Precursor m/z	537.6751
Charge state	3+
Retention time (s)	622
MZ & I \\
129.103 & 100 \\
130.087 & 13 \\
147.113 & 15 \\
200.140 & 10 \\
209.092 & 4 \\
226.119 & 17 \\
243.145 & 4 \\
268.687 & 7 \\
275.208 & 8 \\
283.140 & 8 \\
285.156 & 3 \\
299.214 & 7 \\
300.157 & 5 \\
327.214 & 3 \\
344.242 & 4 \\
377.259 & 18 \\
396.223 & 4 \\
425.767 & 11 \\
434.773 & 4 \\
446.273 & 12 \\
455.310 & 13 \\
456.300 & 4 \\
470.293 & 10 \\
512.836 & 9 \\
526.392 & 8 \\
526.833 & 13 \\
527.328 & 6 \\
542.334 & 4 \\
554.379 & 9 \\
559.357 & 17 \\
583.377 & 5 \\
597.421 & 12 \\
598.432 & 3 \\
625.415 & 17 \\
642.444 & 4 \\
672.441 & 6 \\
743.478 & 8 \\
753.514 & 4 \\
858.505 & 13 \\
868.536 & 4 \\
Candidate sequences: {"RVAKVAKDAILGNKK": 0.99}
Mods: none
Molecular formula: C71H131N23O19
Calculated monoisotopic mass: 1609.9992 Da
Share of listed intensity explained: 82%
Backbone bonds with an ion: 11 of 14
Order taken from the database: R1-A3, G12-N13
Labelled peaks:
- y1-H2O, 129.103
- y1-NH3, 130.087
- y1, 147.113
- AK internal, 200.140
- NK internal, 243.145
- b5-H2O++, 268.687
- y2, 275.208
- LGN internal, 285.156
- DAI internal, 300.157
- b3, 327.214
- b7++, 377.259
- b8-H2O++, 425.767
- b8++, 434.773
- y4, 446.273
- b4, 455.310
- b9++, 470.293
- b10++, 526.833
- y5-NH3, 542.334
- b5, 554.379
- y5, 559.357
- b11++, 583.377
- a6, 597.421
- b6, 625.415
- y6, 672.441
- y7, 743.478
- b7, 753.514
- y8, 858.505
- b8, 868.536

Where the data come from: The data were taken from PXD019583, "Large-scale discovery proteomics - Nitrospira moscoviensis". The material is from Nitrospira moscoviensis. Experimental condition: strain: M-1; genome: NZ_CP011801.1; material: cells; medium: NOB mineral salts medium with nitrite; setting: membrane bioreactor, steady state; extract: membrane protein fraction (DDM solubilised). The protease used was chymotrypsin. Which instrument? Q Exactive.